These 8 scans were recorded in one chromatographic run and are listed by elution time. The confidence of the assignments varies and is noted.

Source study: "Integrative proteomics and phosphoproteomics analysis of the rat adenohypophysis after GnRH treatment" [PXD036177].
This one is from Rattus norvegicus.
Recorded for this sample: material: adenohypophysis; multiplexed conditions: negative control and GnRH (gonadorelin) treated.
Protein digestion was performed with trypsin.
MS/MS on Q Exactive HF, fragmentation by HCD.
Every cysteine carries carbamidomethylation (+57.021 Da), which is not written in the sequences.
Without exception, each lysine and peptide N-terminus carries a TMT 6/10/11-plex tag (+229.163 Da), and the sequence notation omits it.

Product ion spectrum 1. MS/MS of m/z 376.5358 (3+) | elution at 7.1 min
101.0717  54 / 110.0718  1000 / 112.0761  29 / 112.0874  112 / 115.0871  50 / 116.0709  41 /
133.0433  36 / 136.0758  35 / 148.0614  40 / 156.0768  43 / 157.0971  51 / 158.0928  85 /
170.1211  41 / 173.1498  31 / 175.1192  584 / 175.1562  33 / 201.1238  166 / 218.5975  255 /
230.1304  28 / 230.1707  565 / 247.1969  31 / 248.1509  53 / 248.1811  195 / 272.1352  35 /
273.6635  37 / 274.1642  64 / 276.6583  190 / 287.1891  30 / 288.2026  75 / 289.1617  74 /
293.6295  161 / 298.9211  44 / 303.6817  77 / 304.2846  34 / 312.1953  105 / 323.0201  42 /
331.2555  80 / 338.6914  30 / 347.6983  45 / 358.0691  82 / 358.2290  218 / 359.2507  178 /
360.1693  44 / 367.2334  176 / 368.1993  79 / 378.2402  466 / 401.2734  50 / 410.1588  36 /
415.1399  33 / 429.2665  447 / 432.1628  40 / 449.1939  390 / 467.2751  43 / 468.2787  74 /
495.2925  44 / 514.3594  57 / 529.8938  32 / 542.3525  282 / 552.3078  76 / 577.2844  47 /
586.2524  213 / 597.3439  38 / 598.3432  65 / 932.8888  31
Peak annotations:
mz,ion
175.1192,y1
289.1617,y2
449.1939,y3
586.2524,y4
293.6295,y4^2
358.2290,b1
429.2665,b2
542.3525,b3
158.0928,y1-17
272.1352,y2-17
432.1628,y3-17
401.2734,a2
514.3594,a3
101.0717,Imm-Q
110.0718,Imm-H
112.0874,Imm-R-17
133.0433,Imm-C(cam)
230.1707,intact tag
Best match: QALHCNR
Posterior probability: 90%
Mods: only the fixed ones | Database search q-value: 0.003 | From protein: SPG11 vesicle trafficking associated, spatacsin (Spg11, A0A0G2JZP7) | Protein's organism: Rattus norvegicus

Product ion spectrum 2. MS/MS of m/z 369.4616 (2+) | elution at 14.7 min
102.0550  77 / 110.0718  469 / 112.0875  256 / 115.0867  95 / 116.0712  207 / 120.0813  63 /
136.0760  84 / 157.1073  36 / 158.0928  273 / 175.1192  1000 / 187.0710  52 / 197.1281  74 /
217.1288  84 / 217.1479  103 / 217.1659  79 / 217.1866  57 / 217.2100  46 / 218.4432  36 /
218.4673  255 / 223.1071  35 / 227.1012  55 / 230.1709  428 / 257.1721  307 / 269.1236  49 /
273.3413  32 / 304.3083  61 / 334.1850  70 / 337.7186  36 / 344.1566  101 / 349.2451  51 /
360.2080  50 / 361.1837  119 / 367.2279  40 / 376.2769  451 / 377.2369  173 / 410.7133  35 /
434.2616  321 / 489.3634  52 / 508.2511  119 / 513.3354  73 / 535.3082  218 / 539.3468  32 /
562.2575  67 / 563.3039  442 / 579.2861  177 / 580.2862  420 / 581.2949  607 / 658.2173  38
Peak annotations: no ion series assigned
Best match: unassigned

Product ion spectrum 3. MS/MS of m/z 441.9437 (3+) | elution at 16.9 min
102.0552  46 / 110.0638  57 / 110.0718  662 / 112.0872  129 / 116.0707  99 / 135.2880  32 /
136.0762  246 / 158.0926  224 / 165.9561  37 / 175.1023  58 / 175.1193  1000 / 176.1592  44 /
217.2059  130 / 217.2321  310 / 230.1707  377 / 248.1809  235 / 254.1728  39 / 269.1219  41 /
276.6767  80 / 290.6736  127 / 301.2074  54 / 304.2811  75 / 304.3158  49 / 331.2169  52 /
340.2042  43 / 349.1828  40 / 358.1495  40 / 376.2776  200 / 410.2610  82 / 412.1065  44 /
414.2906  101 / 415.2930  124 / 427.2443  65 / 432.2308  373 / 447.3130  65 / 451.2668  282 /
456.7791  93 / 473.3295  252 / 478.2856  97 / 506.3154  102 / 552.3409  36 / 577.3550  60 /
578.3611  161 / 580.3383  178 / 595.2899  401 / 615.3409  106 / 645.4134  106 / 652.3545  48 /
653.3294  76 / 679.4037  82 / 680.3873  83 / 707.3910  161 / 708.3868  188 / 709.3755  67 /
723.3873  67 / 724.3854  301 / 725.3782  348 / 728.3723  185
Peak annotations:
mz,ion
376.2776,y1
473.3295,y2
645.4134,y4
580.3383,b3
290.6736,b3^2
679.4037,b4
340.2042,b4^2
415.2930,a2
552.3409,a3
110.0718,Imm-H
230.1707,intact tag
Best match: VNHVATPK
Posterior probability: 25%

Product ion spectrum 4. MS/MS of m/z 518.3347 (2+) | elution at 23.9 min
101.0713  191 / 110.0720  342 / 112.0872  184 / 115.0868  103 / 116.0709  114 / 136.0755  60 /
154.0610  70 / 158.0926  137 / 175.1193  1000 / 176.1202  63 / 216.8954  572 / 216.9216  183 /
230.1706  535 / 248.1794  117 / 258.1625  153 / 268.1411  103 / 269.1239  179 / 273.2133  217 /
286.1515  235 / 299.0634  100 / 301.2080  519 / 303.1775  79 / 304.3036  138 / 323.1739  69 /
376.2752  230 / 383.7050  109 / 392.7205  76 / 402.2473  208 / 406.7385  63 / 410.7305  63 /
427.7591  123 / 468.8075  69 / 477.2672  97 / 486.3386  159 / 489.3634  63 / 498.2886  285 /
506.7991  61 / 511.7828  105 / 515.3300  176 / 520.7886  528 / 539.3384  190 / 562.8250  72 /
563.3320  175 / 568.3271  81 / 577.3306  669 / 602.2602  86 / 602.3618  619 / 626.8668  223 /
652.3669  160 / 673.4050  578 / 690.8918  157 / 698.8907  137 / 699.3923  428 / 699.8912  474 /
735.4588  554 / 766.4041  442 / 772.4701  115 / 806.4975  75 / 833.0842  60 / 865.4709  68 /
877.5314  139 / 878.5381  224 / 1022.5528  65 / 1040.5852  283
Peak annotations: no ion series assigned
Best match: unknown
Seems to contain ions of: ERPGNVASLVQR [z=3] - y1 175.1193, y2 303.1775, y3 402.2473, y4 515.3300, y5 602.3618, y7 772.4701, y10 1040.5852

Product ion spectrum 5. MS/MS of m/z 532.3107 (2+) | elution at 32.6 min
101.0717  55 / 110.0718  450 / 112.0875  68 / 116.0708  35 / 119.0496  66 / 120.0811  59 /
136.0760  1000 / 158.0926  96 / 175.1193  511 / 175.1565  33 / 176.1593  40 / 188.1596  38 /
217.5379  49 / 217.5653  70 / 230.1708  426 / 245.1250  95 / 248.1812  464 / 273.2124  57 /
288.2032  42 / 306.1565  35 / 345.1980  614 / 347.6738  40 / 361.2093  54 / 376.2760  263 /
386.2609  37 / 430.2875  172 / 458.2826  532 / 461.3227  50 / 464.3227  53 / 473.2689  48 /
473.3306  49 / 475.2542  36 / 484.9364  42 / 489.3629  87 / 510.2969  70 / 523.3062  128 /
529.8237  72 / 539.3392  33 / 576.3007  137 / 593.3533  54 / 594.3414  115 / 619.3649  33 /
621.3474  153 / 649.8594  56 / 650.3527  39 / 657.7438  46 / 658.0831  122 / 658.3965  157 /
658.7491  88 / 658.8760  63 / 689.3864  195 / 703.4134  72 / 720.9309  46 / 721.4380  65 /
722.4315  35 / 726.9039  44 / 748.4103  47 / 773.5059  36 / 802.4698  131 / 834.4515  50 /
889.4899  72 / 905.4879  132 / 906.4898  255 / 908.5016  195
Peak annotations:
mz,ion
175.1193,y1
703.4134,y6
361.2093,b1
475.2542,b2
576.3007,b3
689.3864,b4
802.4698,b5
158.0926,y1-17
245.1250,y2-17
523.3062,precursor-18^2
112.0875,Imm-R-17
230.1708,intact tag
Best match: MNTLLSR
Posterior probability: 80%

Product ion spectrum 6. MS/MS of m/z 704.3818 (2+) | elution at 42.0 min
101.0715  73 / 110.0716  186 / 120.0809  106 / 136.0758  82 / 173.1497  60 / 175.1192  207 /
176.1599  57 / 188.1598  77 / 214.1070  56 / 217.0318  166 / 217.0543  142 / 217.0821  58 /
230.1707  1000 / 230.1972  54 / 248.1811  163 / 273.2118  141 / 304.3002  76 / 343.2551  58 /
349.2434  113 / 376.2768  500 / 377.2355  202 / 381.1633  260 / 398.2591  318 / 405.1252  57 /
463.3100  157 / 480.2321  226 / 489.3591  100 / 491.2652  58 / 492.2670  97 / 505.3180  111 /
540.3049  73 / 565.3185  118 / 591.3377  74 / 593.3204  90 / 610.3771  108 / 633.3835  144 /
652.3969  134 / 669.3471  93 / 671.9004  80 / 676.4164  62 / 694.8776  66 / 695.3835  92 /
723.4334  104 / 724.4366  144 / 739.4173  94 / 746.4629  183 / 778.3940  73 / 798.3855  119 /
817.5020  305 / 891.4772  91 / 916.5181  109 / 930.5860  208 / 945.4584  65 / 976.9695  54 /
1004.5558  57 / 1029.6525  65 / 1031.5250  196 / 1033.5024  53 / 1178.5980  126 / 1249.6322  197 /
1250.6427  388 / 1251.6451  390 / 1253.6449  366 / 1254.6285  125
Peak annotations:
mz,ion
376.2768,y1
610.3771,y3
739.4173,y4
540.3049,b2
669.3471,b3
798.3855,b4
695.3835,precursor-18^2
120.0809,Imm-F
136.0758,Imm-Y
230.1707,intact tag
Best match: YFEESFK
Posterior probability: 30%
Other possibilities: FYEESFK [10%]
The peaks leave doubt about the order of one residue pair.

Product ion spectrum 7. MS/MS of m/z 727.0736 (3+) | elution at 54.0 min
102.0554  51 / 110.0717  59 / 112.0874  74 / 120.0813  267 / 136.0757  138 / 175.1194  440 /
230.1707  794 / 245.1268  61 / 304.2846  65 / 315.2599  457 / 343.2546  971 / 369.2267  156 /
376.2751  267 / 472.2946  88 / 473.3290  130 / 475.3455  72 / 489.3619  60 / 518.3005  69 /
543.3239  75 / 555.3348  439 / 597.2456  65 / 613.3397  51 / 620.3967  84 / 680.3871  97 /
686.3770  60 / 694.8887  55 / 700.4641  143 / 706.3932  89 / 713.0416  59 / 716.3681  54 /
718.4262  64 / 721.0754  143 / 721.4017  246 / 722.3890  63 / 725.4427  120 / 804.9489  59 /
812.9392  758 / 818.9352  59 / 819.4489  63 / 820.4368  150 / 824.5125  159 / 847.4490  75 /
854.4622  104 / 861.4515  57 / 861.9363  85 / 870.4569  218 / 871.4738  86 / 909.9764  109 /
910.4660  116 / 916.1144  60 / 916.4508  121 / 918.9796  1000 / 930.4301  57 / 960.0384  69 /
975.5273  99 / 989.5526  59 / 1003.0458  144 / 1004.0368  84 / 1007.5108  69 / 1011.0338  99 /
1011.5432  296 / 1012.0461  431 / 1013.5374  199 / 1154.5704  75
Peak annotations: no ion series assigned
Best match: no peptide assigned

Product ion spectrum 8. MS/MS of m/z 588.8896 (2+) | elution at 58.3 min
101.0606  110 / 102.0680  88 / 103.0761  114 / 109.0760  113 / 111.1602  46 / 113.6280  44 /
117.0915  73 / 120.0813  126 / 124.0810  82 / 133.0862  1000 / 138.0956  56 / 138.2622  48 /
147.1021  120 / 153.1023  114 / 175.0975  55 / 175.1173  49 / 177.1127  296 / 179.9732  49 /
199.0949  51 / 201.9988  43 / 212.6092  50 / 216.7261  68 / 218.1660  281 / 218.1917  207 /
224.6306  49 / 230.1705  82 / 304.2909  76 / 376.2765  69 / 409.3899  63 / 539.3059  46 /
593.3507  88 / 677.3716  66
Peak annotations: no ion series assigned
Best match: no peptide assigned